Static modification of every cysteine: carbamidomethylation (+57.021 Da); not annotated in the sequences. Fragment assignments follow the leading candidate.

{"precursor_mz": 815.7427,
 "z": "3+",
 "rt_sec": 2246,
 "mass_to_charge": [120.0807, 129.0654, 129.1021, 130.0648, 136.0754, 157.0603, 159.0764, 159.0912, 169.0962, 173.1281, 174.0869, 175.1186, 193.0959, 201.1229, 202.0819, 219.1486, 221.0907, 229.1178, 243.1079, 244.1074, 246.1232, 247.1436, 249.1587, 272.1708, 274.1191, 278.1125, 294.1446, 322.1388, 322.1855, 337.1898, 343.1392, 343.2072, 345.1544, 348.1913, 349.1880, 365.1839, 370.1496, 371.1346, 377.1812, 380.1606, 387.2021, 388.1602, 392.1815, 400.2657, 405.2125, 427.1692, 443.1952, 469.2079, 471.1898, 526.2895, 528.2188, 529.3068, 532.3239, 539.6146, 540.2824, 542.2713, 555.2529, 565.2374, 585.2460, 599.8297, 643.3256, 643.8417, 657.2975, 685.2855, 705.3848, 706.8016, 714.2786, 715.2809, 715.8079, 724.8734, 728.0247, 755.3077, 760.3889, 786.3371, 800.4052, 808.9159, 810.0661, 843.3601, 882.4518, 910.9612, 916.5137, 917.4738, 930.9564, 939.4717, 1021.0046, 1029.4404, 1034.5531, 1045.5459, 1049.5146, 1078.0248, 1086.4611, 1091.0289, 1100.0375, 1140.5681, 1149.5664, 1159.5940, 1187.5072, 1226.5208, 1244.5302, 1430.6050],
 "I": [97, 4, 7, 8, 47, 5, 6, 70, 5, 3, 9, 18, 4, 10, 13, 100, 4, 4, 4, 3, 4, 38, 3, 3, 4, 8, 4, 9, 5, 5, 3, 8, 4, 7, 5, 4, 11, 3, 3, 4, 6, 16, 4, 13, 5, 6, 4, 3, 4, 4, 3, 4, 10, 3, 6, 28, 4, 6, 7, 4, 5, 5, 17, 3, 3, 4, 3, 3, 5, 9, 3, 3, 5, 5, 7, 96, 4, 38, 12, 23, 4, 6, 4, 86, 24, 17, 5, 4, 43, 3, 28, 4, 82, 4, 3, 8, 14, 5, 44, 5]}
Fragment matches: 120.0807 -> immonium F, 129.0654 -> internal GA, 136.0754 -> immonium Y, 159.0764 -> internal TG, 169.0962 -> internal PA, 173.1281 -> internal VT-CO, 175.1186 -> y1, 193.0959 -> internal GY-CO, 201.1229 -> internal VT, 219.1486 -> a2, 221.0907 -> internal GY, 243.1079 -> internal GAN, 247.1436 -> b2, 278.1125 -> internal GYG, 322.1388 -> internal TGY, 343.2072 -> y3, 348.1913 -> b3, 387.2021 -> b4-H2O, 405.2125 -> b4, 469.2079 -> internal AYSF, 526.2895 -> y11²⁺, 599.8297 -> y12²⁺, 724.8734 -> y14²⁺, 760.3889 -> y15²⁺, 800.4052 -> y16-NH3²⁺, 808.9159 -> y16²⁺, 810.0661 -> p-NH3³⁺, 882.4518 -> y17²⁺, 910.9612 -> y18²⁺, 930.9564 -> y19-NH3²⁺, 939.4717 -> y19²⁺, 1021.0046 -> y20²⁺, 1034.5531 -> y11-NH3, 1049.5146 -> y21²⁺, 1091.0289 -> y22-H2O²⁺, 1100.0375 -> y22²⁺, 1140.5681 -> y23-H2O²⁺, 1149.5664 -> y23²⁺
Proposed sequence: FVTGYGGFPAYSFGPGANVGRPAR (confidence 99%)
Mods: none | Molecular formula: C114H161N31O30 | Monoisotopic mass: 2444.2026 Da | Mass error: +1.5 ppm | Explained intensity: 60% | Taxon: Homo sapiens | Measured neutral mass: 2444.206 Da | Order not fixed by the main ion series: Y11-S12, G14-R21, P22-A23

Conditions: Species of origin: Homo sapiens. Sample conditions: material: urine; clinical group: healthy; extract: protein fraction (ultrafiltration retentate, digested); fraction: fraction 6; method: LC-MS/MS, Q Exactive. Fragmentation was carried out by HCD.